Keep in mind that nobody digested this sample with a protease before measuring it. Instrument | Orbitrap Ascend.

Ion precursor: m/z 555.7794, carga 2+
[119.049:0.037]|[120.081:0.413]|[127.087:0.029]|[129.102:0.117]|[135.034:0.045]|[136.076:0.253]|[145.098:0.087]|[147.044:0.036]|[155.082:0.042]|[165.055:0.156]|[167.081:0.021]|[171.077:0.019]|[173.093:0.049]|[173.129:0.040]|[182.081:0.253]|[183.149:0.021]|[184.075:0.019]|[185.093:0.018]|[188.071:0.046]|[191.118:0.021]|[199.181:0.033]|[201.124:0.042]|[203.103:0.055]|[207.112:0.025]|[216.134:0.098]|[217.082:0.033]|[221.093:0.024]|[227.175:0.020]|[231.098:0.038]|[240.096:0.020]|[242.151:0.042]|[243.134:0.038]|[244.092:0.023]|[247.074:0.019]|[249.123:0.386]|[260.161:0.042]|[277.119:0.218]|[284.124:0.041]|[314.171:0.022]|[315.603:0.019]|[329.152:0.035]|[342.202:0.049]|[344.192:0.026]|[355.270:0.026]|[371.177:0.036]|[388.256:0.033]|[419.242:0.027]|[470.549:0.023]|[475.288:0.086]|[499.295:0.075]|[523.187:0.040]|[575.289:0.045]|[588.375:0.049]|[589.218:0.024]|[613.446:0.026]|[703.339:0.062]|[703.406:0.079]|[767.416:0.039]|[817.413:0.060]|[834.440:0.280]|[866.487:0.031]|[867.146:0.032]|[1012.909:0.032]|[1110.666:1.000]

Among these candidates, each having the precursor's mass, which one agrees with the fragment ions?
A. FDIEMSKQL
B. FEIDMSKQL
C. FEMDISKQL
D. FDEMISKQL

The answer is C. Matched b and y ions per candidate: 3 for A, 5 for B, 8 for C and 5 for D.

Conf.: very strong
Peaks accounted for:
mz,ion
120.081,F immonium
242.151,y2-H2O
243.134,y2-NH3
249.123,a2
260.161,y2
277.119,b2
344.192,int(SKQ)
388.256,y3
475.288,y4
523.187,b4
588.375,y5
703.406,y6
817.413,y7-NH3
834.440,y7